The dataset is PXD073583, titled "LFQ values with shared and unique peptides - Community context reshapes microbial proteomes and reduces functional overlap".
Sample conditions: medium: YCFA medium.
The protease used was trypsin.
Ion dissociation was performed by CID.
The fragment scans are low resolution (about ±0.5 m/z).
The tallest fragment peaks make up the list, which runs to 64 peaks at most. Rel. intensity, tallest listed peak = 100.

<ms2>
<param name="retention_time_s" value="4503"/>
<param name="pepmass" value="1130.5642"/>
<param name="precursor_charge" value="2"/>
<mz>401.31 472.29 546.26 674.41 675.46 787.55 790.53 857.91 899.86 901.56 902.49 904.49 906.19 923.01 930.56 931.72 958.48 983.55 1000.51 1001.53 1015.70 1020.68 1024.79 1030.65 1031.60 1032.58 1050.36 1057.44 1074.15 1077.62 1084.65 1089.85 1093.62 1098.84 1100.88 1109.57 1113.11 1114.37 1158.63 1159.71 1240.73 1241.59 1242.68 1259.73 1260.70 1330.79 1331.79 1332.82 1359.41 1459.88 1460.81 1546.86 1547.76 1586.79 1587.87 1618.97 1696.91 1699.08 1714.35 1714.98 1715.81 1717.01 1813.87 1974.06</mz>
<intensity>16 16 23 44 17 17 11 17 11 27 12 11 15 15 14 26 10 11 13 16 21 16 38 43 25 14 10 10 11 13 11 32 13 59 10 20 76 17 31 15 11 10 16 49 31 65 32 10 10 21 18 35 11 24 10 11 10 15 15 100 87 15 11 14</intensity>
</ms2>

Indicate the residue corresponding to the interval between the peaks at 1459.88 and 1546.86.
A difference of 86.98 is observed; it matches serine (S), residue mass 87.03.

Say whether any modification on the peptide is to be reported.
Yes. To report: oxidation on M5.

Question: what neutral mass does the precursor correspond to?
Evaluating 2 × (m/z − 1.00728) gives 2259.114 Da.

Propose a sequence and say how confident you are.
IVGEM[Oxidation]PASEATQENIMAAILR
Assignment confidence: 0.99

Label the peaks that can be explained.
401.31: y3 | 472.29: y4 | 546.26: b5 | 674.41: y6 | 675.46: y6 M+1 | 787.55: y7 | 857.91: y16^2 | 901.56: y8 | 930.56: b9 | 931.72: y17^2 | 983.55: b10-18 | 1001.53: b10 | 1015.70: y19-18^2 | 1024.79: y19^2 | 1030.65: y9 | 1031.60: y9 M+1 | 1074.15: y20^2 | 1158.63: y10 | 1159.71: y10 M+1 | 1242.68: y11-17 | 1259.73: y11 | 1260.70: y11 M+1 | 1330.79: y12 | 1331.79: y12 M+1 | 1459.88: y13 | 1460.81: y13 M+1 | 1546.86: y14 | 1547.76: y14 M+1 | 1586.79: b15 | 1587.87: b15 M+1 | 1696.91: y16-18 | 1714.98: y16 | 1715.81: y16 M+1 | 1974.06: y18-17